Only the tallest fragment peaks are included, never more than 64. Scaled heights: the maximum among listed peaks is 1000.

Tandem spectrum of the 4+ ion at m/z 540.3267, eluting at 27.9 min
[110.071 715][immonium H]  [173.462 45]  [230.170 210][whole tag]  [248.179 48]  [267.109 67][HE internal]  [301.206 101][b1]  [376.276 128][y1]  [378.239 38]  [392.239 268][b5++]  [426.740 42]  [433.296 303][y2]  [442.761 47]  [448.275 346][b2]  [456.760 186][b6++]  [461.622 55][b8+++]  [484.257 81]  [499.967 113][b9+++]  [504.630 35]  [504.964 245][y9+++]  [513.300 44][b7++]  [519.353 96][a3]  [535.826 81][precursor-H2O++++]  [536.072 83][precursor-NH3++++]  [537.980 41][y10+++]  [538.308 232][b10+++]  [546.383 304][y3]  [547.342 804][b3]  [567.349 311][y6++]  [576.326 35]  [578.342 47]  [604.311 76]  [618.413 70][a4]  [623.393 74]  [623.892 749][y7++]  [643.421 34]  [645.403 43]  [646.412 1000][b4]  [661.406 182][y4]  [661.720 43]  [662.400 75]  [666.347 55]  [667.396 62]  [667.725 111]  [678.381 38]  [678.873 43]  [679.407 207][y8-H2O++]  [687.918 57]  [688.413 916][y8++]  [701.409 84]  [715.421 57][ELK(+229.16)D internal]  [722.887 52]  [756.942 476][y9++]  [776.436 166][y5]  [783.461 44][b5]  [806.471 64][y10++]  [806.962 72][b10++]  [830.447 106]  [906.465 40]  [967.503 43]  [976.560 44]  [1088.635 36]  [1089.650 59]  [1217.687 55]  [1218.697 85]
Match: (+229.16)-AFVVHELK(+229.16)DDLGK(+229.16)
Posterior probability: 99%
Modifications: a TMT 6/10/11-plex tag on the N-terminus, a TMT 6/10/11-plex tag on K8 and a TMT 6/10/11-plex tag on K13
Matched intensity: 83%
Cleavages seen: 12 of 12
Measured neutral mass: 2157.278 Da
Residues whose order the peaks leave open: none

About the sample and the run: Organism: Arabidopsis thaliana. Sample conditions: material: seedling. The digest was prepared with trypsin. Fragmentation by HCD; spectra measured on Q Exactive.